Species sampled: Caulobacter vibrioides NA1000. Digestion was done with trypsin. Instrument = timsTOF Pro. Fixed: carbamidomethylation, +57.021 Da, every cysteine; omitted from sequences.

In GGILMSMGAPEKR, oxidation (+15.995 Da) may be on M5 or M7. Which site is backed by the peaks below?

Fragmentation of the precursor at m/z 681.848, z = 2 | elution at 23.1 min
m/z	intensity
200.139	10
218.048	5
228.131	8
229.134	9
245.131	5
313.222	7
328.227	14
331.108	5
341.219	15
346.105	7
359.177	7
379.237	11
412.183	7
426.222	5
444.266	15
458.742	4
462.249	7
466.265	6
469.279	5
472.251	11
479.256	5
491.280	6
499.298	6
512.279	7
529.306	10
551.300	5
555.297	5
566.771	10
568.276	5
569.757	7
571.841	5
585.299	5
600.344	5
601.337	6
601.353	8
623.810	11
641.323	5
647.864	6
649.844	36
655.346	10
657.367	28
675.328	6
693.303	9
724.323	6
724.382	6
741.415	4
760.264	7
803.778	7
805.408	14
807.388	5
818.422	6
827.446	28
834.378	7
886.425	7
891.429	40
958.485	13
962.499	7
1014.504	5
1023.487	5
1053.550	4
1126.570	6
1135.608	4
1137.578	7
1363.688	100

A fit to b5 at 472.251 and y8 at 891.429 is obtained with M7 and not with M5. The modification is located at M7, i.e. GGILMSM(+15.99)GAPEKR.

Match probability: 0.99
Explained peaks: 200.139 [a3], 228.131 [b3], 313.222 [a4], 341.219 [b4], 472.251 [b5], 512.279 [y4-NH3], 529.306 [y4], 568.276 [y10++], 600.344 [y5], 649.844 [precursor-CH4SO++], 657.367 [y6], 834.378 [b9], 891.429 [y8]